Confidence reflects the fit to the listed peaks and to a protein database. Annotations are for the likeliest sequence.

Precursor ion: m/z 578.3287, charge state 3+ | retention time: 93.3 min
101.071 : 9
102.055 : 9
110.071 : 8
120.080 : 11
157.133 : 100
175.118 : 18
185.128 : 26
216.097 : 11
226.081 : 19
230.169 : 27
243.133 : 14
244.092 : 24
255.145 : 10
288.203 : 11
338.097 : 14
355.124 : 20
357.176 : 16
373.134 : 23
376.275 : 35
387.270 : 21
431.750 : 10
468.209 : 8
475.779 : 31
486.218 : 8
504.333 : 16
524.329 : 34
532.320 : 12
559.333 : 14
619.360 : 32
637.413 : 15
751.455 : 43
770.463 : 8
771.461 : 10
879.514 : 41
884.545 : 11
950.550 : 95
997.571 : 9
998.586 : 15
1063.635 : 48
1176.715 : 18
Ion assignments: imm. Q at 101.071; imm. E at 102.055; imm. H at 110.071; a2 at 157.133; y1 at 175.118; b2 at 185.128; int(EN-CO) at 216.097; int(EN-H2O) at 226.081; int(IE) at 243.133; int(EN) at 244.092; y2 at 288.203; int(ENE-H2O) at 355.124; int(IEN) at 357.176; int(ENE) at 373.134; y3 at 387.270; y7-NH3++ at 431.750; y8++ at 475.779; int(IENE) at 486.218; y4 at 524.329; y9++ at 532.320; y5 at 637.413; y6 at 751.455; y7 at 879.514; y8 at 950.550; y9 at 1063.635; y10 at 1176.715
Candidate peptides:
  AIENELLAQNIHVIR [very high, 99%]
Chemical formula: C76H129N23O23
Calculated monoisotopic mass: 1731.9632 Da
Precursor error: +0.6 ppm
Intensity explained: 76%
Backbone bonds with an ion: 11 of 14
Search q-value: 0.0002
Protein match: Glutathione synthetase (GSS, A0ABI8A7W8)
Residues: 222-236

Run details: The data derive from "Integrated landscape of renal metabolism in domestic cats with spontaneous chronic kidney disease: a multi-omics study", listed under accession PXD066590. Biological source: Felis catus. The protease used was trypsin. These spectra were measured on Orbitrap Fusion Lumos.